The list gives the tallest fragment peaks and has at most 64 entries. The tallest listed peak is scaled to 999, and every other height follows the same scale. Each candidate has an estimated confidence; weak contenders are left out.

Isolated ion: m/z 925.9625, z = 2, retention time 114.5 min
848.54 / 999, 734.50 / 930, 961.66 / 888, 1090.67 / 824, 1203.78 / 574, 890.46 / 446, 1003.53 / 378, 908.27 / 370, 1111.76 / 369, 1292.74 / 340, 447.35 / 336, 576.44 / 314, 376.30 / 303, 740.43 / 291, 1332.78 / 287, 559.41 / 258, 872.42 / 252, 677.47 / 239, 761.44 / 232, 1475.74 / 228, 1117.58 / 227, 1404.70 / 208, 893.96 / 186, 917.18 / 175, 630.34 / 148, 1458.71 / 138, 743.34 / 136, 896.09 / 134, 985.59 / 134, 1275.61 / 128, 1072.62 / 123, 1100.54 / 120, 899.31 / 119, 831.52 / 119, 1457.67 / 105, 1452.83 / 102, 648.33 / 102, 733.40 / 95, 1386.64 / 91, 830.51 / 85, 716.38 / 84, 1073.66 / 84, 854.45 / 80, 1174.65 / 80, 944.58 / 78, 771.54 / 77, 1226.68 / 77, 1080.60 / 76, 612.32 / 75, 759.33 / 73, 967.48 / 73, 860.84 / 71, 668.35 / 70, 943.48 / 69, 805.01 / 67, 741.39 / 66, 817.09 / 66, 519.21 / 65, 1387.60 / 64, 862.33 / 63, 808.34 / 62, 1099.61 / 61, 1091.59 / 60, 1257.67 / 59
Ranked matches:
- MSGGWELELNGTEAK[+229.1629] - 99%
Modifications: a TMT 6/10/11-plex tag on K15 | Formula: C77[13C]4H128N19[15N]O27S | Theoretical neutral mass: 1849.9083 Da | Protein: Complement component 1 Q subcomponent-binding protein, mitochondrial (C1QBP, Q07021) | Precursor neutral mass: 1849.910 Da
Fragment ions: {"y1": 376.30, "y2": 447.35, "b5": 519.21, "y3-NH3": 559.41, "y3": 576.44, "b6-H2O": 630.34, "b6": 648.33, "y4": 677.47, "a7": 733.40, "y5": 734.50, "b7-H2O": 743.34, "b7": 761.44, "y13 2+": 817.09, "y6-H2O": 830.51, "y6-NH3": 831.52, "y6": 848.54, "b8-H2O": 872.42, "b8": 890.46, "prec-H2O 2+": 917.18, "y7-H2O": 943.48, "y7-NH3": 944.58, "y7": 961.66, "b9-H2O": 985.59, "b9": 1003.53, "y8-H2O": 1072.62, "y8": 1090.67, "y8 isotope": 1091.59, "b10-H2O": 1099.61, "b10-NH3": 1100.54, "b10": 1117.58, "b11": 1174.65, "y9": 1203.78, "b12-H2O": 1257.67, "b12": 1275.61, "y10": 1332.78, "b13-H2O": 1386.64, "b13": 1404.70, "b14-H2O": 1457.67, "b14-NH3": 1458.71, "b14": 1475.74}

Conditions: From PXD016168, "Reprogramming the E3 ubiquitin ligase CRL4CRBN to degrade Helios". Source species: Homo sapiens. The sample: run type: fraction series; strain: Jurkat; material: cells; health: T-cell acute lymphoblastic leukemia cell line; time: 4 hours; tmt channels: vehicle (DMSO) x3, ALV1 1 µM, ALV2 1 µM; fraction: 24. Digest: trypsin. MS/MS on Orbitrap Fusion Lumos, fragmentation by CID. MS2 resolution: low (0.5 m/z tolerance).